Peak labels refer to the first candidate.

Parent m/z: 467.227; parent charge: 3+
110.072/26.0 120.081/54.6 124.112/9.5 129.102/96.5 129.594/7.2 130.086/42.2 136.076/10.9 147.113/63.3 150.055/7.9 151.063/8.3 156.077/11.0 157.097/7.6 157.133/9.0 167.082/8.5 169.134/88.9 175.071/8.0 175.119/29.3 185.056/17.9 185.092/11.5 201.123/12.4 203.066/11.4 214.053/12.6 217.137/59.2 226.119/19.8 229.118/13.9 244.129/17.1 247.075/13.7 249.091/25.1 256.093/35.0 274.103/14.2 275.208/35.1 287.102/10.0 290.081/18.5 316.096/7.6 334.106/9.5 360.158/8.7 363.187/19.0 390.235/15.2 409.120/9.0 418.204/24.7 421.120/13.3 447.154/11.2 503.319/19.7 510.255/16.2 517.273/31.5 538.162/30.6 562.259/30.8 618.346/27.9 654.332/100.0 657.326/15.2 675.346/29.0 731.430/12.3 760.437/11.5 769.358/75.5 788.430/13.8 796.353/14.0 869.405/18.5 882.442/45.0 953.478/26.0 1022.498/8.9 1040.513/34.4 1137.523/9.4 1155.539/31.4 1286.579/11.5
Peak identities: y5 = 654.332, y6 = 769.358, a2 = 217.137, y7 = 882.442, internal-DSA-18 = 256.093, y9 = 1040.513, y4 = 517.273, y10 = 1155.539, y1 = 175.119, imm(H) = 110.072, y8 = 953.478, y3 = 418.204, internal-DSA = 274.103, y11 = 1286.579, internal-MDS = 334.106, y10-18 = 1137.523, y9-18 = 1022.498, b3 = 360.158, internal-MDS-18 = 316.096
Best hit: IMDSALDHVNER, 99%
Modifications: none
Molecular formula: C57H94N18O21S
Calculated monoisotopic mass: 1398.6562 Da
Share of listed intensity explained: 38%
Bond coverage: 10 of 11
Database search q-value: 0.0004
Measured neutral mass: 1398.659 Da
Order not shown by the fragments: N10-E11

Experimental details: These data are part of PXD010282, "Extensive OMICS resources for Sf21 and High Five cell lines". The study covers Spodoptera frugiperda and Trichoplusia ni. The sample: strain: Sf21; material: cells; extract: tryptic peptides, high pH reversed-phase prefractionated; method: MaxQuant Andromeda peak list, HCD FTMS. The proteins were cleaved with trypsin. Peaks come from MaxQuant's processed lists, in which most multiply charged fragments are given as 1+.